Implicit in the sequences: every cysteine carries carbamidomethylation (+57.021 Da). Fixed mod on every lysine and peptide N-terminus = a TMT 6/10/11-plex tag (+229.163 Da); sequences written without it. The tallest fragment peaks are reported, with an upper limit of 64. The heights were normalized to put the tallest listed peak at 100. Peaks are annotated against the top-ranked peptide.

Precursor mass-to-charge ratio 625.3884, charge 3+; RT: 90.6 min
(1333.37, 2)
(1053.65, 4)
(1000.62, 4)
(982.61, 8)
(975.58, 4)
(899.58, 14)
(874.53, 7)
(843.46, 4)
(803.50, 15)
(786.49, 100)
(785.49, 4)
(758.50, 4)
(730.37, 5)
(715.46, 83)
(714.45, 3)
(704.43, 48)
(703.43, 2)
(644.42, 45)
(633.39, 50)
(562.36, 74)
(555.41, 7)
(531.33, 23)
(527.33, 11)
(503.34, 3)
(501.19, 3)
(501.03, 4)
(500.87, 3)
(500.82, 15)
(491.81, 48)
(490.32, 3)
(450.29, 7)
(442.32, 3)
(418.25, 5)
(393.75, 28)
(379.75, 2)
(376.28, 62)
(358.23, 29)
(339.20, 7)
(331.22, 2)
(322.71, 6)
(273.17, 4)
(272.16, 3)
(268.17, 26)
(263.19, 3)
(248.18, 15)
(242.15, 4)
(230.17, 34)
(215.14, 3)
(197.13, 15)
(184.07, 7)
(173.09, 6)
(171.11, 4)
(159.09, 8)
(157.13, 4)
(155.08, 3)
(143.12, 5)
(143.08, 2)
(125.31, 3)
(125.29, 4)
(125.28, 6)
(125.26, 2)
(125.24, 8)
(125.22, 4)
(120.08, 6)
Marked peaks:
  376.28 y1+
  562.36 y2+
  633.39 y3+
  704.43 y4+
  803.50 y5+
  874.53 y6+
  975.58 y7+
  331.22 b1+
  418.25 b2+
  531.33 b3+
  644.42 b4+
  715.46 b5+
  786.49 b6+
  899.58 b7+
  1000.62 b8+
  273.17 y2-NH3++
  982.61 b8-H2O+
  1053.65 b9-H2O+
  503.34 a3+
  758.50 a6+
  143.08 int. AA
  143.12 int. AV-CO
  155.08 int. TA-H2O
  171.11 int. AV
  173.09 int. TA
  197.13 int. IT-H2O
  215.14 int. IT
  242.15 int. AVA
  272.16 int. TAV
  159.09 W immonium
  230.17 intact tag
Proposed peptide: TSILAAITAVAAWK, 99%
Formula: C82[13C]8H150N18[15N]2O22
Calculated monoisotopic mass: 1873.1443 Da
Mass error: -0.5 ppm
Backbone bonds with an ion: 13 of 13
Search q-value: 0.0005
Neutral mass: 1873.143 Da
Stretches of unproven order: none

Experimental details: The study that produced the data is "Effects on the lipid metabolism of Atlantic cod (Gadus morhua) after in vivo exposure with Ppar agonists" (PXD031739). The sample analysed here came from Gadus morhua. Juvenile male Atlantic cod were injected with the Ppar agonists WY-14,643 or GW501516 at low and high dose, or with solvent control. Liver proteomics with TMT 10-plex labelling was used to study effects on lipid metabolism. Sample details: material: liver. Protease: trypsin. Run on Q Exactive, fragmented with HCD.